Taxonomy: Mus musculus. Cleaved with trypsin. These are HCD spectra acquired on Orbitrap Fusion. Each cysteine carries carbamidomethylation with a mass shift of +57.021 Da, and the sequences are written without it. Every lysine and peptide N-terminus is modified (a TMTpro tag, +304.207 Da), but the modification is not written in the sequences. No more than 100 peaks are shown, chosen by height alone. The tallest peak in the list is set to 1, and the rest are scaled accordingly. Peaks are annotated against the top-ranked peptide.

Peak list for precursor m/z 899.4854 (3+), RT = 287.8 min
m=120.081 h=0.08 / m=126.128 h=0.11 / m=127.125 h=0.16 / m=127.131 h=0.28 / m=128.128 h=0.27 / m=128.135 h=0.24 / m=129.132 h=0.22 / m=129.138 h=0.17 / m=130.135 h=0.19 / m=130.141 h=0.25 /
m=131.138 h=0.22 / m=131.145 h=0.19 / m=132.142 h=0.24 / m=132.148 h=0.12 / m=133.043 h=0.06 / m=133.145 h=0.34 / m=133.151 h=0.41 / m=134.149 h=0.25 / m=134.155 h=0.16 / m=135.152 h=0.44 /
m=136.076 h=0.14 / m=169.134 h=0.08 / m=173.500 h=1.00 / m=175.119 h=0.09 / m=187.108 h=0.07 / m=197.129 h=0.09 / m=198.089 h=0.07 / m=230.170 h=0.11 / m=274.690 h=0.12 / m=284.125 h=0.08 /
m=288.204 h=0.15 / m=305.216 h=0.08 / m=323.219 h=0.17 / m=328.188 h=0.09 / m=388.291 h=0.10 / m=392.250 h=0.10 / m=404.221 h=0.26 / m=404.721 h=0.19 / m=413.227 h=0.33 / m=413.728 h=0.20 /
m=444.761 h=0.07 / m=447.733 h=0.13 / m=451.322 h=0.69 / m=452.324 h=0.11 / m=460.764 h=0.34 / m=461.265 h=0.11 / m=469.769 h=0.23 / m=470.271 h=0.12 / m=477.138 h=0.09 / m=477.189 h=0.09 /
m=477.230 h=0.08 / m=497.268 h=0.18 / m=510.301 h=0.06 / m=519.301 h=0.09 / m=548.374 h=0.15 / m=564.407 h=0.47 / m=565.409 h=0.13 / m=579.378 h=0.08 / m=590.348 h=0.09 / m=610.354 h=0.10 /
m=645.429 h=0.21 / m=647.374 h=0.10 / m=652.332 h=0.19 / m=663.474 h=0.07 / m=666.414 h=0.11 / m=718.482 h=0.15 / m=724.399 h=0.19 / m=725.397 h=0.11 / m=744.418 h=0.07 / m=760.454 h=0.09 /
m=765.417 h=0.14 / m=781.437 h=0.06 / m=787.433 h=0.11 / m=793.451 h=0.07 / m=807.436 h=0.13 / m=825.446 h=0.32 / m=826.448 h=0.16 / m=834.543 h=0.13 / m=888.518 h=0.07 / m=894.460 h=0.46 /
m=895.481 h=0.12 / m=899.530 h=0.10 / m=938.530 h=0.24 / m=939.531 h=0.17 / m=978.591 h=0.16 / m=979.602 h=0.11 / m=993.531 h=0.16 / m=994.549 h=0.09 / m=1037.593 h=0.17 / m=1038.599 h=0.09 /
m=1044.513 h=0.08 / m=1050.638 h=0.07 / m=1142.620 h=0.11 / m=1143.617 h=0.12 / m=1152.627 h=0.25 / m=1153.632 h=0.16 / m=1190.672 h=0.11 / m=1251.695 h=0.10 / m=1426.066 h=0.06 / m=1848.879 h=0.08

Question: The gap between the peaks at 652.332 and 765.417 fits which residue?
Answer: Difference 113.085, in line with leucine or isoleucine (L/I) (residue mass 113.084).

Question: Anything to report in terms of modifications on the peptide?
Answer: No.

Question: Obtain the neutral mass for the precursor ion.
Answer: Result 2695.434 Da; calc: (m/z − 1.00728) × 3.

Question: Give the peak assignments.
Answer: 126.128 (tag reporter), 127.125 (tag reporter), 127.131 (tag reporter), 128.128 (tag reporter), 128.135 (tag reporter), 129.132 (tag reporter), 129.138 (tag reporter), 130.135 (tag reporter), 130.141 (tag reporter), 131.138 (tag reporter), 131.145 (tag reporter), 132.142 (tag reporter), 132.148 (tag reporter), 133.145 (tag reporter), 133.151 (tag reporter), 134.149 (tag reporter), 134.155 (tag reporter), 135.152 (tag reporter), 305.216 (cleaved tag), 392.250 (b1+), 451.322 (y1+), 452.324 (y1+ M+1), 579.378 (y2+), 652.332 (b3+), 666.414 (y3+), 725.397 (y17+++), 765.417 (b4+), 894.460 (b5+), 895.481 (y5+), 993.531 (b6+), 994.549 (y6+), 1190.672 (y8+)

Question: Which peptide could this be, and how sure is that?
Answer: SMEIEVLVDADPVVDNSQK (0.99)
Probable second peptide in the scan: SFANTLVDVCAYAGSGNVLK, 3+, precursor 898.82. Ions: 564.407 (y2+), 610.354 (b3+), 663.474 (y3+), 724.399 (b4+), 825.446 (b5+), 834.543 (y5+), 938.530 (b6+), 978.591 (y7+), 1037.593 (b7+), 1152.627 (b8+), 1251.695 (b9+)